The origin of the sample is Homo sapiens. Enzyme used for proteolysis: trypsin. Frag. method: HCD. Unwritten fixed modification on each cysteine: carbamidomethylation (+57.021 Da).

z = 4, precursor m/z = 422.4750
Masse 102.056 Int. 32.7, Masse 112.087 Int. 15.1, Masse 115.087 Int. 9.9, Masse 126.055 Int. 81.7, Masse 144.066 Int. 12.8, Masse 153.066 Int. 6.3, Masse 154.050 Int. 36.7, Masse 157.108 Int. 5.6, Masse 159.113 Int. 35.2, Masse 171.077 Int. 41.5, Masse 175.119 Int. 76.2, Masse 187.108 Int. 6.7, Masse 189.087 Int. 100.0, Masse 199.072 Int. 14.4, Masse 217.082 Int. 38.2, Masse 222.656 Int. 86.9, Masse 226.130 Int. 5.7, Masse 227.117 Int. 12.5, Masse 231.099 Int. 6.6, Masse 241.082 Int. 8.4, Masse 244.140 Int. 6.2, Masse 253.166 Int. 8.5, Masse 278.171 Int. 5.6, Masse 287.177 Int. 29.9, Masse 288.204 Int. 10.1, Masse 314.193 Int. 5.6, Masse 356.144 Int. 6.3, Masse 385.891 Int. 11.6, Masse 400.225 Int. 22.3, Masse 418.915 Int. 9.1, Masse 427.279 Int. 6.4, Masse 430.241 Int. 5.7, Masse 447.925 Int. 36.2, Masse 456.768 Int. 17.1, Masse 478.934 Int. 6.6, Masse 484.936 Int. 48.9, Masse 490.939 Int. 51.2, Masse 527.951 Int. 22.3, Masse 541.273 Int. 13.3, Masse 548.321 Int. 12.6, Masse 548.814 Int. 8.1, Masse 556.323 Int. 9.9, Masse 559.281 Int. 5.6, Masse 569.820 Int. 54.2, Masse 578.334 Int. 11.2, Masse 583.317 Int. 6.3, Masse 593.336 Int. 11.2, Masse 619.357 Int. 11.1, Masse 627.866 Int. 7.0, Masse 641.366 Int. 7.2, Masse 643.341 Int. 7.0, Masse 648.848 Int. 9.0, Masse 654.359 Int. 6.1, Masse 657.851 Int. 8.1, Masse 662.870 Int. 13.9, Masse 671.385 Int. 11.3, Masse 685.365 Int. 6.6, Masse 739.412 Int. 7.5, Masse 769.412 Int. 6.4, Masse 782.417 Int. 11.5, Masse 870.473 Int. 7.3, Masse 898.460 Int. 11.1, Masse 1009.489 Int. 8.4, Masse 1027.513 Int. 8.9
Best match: SEESVSRLPEEIRR, secure, 99%
Modified residues: none; Calculated mass: 1685.8697 Da; Error: +0.7 ppm; Share of listed intensity explained: 63%; Bond coverage: 9 of 13; Protein match: Cytoskeleton-associated protein 4 (CKAP4, Q07065); Precursor neutral mass: 1685.871 Da; Residues the ladder does not order: S1-E2, S6-R7, P9-E10, I12-R13
Peak identities: 102.056 [immonium E], 112.087 [immonium R-17], 157.108 [y1-18], 159.113 [internal-SV-28], 175.119 [y1], 187.108 [internal-SV], 189.087 [a2], 199.072 [b2-18], 217.082 [b2], 222.656 [y3^2], 226.130 [internal-SR-18], 244.140 [internal-SR], 278.171 [y4-18^2], 287.177 [y4^2], 314.193 [y2-17], 356.144 [internal-PEE], 385.891 [y9^3], 400.225 [y6^2], 418.915 [y10^3], 427.279 [y3-17], 430.241 [internal-SVSR], 447.925 [y11^3], 456.768 [y7^2], 490.939 [y12^3], 556.323 [y4-17], 569.820 [y9-17^2], 578.334 [y9^2], 619.357 [y10-17^2], 627.866 [y10^2], 662.870 [y11-17^2], 671.385 [y11^2], 685.365 [y5-17], 782.417 [y6-17]